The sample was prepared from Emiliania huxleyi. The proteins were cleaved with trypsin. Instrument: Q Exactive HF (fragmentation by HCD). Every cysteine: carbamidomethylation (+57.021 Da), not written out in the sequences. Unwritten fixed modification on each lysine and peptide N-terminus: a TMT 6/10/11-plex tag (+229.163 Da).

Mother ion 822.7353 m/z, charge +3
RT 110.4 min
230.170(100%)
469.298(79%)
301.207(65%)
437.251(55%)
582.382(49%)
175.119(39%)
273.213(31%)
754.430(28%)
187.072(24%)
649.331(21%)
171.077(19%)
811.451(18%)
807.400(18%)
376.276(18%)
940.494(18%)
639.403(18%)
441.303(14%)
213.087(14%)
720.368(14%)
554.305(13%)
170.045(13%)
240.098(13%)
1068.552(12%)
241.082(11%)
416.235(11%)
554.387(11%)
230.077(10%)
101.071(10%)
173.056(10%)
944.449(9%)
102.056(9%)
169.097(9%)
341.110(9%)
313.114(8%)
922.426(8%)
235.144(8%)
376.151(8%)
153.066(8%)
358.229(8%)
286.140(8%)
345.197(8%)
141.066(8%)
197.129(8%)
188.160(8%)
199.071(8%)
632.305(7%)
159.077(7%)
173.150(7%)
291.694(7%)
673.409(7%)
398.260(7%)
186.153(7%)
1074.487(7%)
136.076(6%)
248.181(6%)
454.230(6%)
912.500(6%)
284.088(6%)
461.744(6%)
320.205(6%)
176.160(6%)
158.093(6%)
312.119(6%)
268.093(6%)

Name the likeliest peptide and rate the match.
APALGDGEQLESM(ox)DSAPDYVR
Probability correct: 90%

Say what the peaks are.
101.071 imm. Q, 102.056 imm. E, 136.076 imm. Y, 141.066 int(SA-18), 158.093 y1-17, 159.077 int(SA), 169.097 int(PA), 173.056 int(GD), 175.119 y1, 187.072 int(GE), 213.087 int(PD), 230.077 int(GDG), 230.170 whole tag, 273.213 a1, 286.140 int(LGD), 301.207 b1, 376.151 int(PDY), 398.260 b2, 437.251 y3, 441.303 a3, 454.230 int(PALGD), 469.298 b3, 554.387 a4, 582.382 b4, 632.305 y5-17, 639.403 b5, 649.331 y5, 720.368 y6, 754.430 b6, 807.400 y7, 811.451 b7, 912.500 a8, 922.426 y8, 940.494 b8, 1068.552 b9, 1074.487 y20-18^2